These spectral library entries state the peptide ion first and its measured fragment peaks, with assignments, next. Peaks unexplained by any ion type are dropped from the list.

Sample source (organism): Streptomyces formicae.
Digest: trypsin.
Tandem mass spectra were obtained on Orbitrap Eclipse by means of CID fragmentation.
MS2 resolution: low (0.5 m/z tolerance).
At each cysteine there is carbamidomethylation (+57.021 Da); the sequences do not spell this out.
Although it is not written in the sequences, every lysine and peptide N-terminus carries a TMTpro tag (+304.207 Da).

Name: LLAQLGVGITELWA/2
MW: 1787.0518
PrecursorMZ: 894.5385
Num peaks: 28
276.16 10 y2
389.22 8 y3
418.32 17 b1
531.44 16 b2
602.40 15 b3
619.44 38 y5
730.50 26 b4
789.39 41 y7
790.38 9 y7 13C
843.59 54 b5
844.58 10 b5 13C
900.59 9 b6
945.49 42 y9
946.57 7 y9 13C
999.65 100 b7
1000.70 17 b7 13C
1056.70 10 b8
1058.60 20 y10
1169.78 83 b9
1170.74 15 b9 13C
1186.61 13 y11
1257.69 16 y12
1270.79 17 b10
1370.72 13 y13
1399.82 30 b11
1400.86 6 b11 13C
1512.93 62 b12
1513.97 19 b12 13C
ID confidence: fairly high, 90%

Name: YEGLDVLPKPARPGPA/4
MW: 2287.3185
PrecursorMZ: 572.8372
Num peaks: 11
491.30 26 b6^2+
547.81 38 b7^2+
597.27 2 b2
598.02 100 y9^2+
665.40 6 y7
666.36 2 y7 13C
882.45 4 b5
883.51 1 b5 13C
981.52 6 b6
982.55 1 b6 13C
1094.58 2 b7
ID confidence: high, 99%